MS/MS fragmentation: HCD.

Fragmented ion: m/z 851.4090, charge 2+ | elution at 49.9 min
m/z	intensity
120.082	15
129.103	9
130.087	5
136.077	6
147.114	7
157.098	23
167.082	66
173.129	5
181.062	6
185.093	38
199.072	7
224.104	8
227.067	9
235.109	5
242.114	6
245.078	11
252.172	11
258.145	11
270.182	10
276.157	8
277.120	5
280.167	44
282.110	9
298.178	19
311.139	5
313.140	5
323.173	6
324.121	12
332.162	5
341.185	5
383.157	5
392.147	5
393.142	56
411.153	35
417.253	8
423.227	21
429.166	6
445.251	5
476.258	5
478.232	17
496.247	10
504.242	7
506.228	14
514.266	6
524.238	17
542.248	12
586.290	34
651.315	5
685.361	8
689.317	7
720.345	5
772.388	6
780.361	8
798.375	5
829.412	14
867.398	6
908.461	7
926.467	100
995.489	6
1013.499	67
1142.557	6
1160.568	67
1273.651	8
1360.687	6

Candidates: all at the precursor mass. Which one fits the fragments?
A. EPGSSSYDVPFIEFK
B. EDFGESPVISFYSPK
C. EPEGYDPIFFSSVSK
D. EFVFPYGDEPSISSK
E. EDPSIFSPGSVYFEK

E (EDPSIFSPGSVYFEK). b and y ions that find a matching peak: 2 for A, 3 for B, 1 for C, 2 for D and 16 for E.

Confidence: very strong, 99%
Ions assigned: 120.082 -> imm F, 129.103 -> y1-18, 130.087 -> y1-17, 136.077 -> imm Y, 147.114 -> y1, 157.098 -> int PS-28, 167.082 -> int PS-18, 185.093 -> int PS, 224.104 -> int SPG-18, 227.067 -> b2-18, 235.109 -> int FS, 242.114 -> int SPG, 245.078 -> b2, 258.145 -> y2-18, 276.157 -> y2, 277.120 -> int FE, 280.167 -> int PSI-18, 298.178 -> int PSI, 311.139 -> int YF, 324.121 -> b3-18, 332.162 -> int FSP, 341.185 -> int PGSV, 411.153 -> b4-18, 423.227 -> y3, 429.166 -> b4, 524.238 -> b5-18, 542.248 -> b5, 586.290 -> y4, 651.315 -> int PGSVYF, 685.361 -> y5, 689.317 -> b6, 772.388 -> y6, 829.412 -> y7, 908.461 -> y8-18, 926.467 -> y8, 995.489 -> y9-18, 1013.499 -> y9, 1142.557 -> y10-18, 1160.568 -> y10, 1273.651 -> y11, 1360.687 -> y12